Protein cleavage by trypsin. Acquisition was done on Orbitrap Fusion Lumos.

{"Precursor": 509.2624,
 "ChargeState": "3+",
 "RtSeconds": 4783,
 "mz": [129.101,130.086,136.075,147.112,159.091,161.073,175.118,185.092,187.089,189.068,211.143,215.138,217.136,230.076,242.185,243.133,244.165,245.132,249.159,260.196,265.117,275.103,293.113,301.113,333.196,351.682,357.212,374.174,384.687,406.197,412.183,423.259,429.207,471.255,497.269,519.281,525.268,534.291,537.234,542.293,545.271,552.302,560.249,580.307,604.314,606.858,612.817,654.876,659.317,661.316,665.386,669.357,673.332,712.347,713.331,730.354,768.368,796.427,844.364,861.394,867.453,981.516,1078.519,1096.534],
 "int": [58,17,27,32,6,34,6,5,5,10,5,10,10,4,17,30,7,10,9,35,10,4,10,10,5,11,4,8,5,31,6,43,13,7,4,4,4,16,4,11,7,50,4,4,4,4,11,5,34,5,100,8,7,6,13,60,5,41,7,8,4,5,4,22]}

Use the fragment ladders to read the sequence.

Converting the precursor at m/z 509.2624 (3+) to neutral mass gives 1524.765 Da.

y ladder, read from the C-terminal end, beginning with water plus a proton (19.018):
y1 147.112: +128.094 = K
y2 260.196: +113.084 = L/I
y3 423.259: +163.063 = Y
y4 552.302: +129.043 = E
y5 665.386: +113.084 = L/I
y6 796.427: +131.041 = M
y? 1096.534: +300.107 = possibly H + Y, or N + W (order not shown)
Delta mass, final y ion to intact peptide (MH+): 429.24 = a gap that this step does not resolve

b series, N-terminal residue first, counted from a proton (1.007):
b2 189.068: +188.061 = possibly G + M, or S + T (order not shown)
b? 545.271: +356.203 = a gap that this step does not resolve
b? 659.317: +114.046 = N
b? 730.354: +71.037 = A
b? 861.394: +131.040 = M

Between the cleavages of b 189.068 and y 1096.534, by the precursor mass: 241.18 = possibly K + L/I (order not shown)
Between the cleavages of b 545.271 and y 1096.534, by the precursor mass: 115.03 = D

These singly charged ions give only part of the sequence: [gap 188.061][gap 241.18]DNAMLEYLK. L = Leu or Ile.

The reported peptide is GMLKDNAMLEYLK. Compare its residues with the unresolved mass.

188.061 = GM (calculated 188.062)
241.18 = LK (calculated 241.179)
Whole peptide: calculated 1524.768 Da, measured 1524.765.

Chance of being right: 99%
What each peak is: 129.101: y1-H2O; 130.086: y1-NH3; 136.075: imm(Y); 147.112: y1; 161.073: a2; 189.068: b2; 215.138: internal LE-CO; 217.136: internal ML-CO; 230.076: internal DN; 242.185: y2-H2O; 243.133: internal LE; 245.132: internal ML; 260.196: y2; 265.117: internal EY-CO; 275.103: internal EY-H2O; 293.113: internal EY; 301.113: internal DNA; 333.196: y5^2+; 357.212: internal LKD; 374.174: internal MLE; 406.197: internal LEY; 423.259: y3; 429.207: internal KDNA; 471.255: internal LKDN; 519.281: internal LEYL; 534.291: y4-H2O; 537.234: internal MLEY; 545.271: b5; 552.302: y4; 612.817: y10^2+; 659.317: b6; 665.386: y5; 669.357: y11^2+; 712.347: b7-H2O; 713.331: b7-NH3; 730.354: b7; 796.427: y6; 844.364: b8-NH3; 861.394: b8; 1078.519: y9-H2O; 1096.534: y9